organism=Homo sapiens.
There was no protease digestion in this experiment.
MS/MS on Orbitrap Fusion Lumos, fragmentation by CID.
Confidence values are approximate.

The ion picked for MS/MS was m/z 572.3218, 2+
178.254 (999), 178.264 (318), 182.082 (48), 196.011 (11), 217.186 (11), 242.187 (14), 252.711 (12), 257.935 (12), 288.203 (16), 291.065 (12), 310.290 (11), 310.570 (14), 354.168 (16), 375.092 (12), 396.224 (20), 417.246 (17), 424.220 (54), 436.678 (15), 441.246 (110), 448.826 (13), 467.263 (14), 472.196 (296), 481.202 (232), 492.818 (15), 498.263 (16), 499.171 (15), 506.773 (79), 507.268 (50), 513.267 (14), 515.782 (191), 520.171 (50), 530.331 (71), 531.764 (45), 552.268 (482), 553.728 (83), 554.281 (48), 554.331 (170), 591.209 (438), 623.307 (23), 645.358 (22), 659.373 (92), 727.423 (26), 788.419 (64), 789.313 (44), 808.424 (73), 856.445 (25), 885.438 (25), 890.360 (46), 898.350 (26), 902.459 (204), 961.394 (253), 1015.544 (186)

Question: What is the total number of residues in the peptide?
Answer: Residue count: 9.

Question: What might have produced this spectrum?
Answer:
1. KLNEEIERL - confident, 99%

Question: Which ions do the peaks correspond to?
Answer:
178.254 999 ?
178.264 318 ?
182.082 48 ?
196.011 11 ?
217.186 11 ?
242.187 14 b2+
252.711 12 ?
257.935 12 ?
288.203 16 y2+
291.065 12 ?
310.290 11 ?
310.570 14 ?
354.168 16 ?
375.092 12 ?
396.224 20 ?
417.246 17 y3+
424.220 54 ?
436.678 15 ?
441.246 110 ?
448.826 13 ?
467.263 14 b4-H2O+
472.196 296 ?
481.202 232 ?
492.818 15 ?
498.263 16 b8-NH3++
499.171 15 ?
506.773 79 b8++
507.268 50 ?
513.267 14 ?
515.782 191 ?
520.171 50 ?
530.331 71 y4+
531.764 45 ?
552.268 482 ?
553.728 83 ?
554.281 48 ?
554.331 170 ?
591.209 438 ?
623.307 23 ?
645.358 22 ?
659.373 92 y5+
727.423 26 ?
788.419 64 y6+
789.313 44 ?
808.424 73 ?
856.445 25 b7+
885.438 25 y7-NH3+
890.360 46 ?
898.350 26 ?
902.459 204 y7+
961.394 253 ?
1015.544 186 y8+
Probable second peptide in the scan: NEM[Oxidation]EAPTTAY [z=2] - y1+ 182.082, y3+ 354.168, b4+ 520.171, y5+ 552.268, b5+ 591.209, y6+ 623.307, b7+ 789.313, b8+ 890.360, b9+ 961.394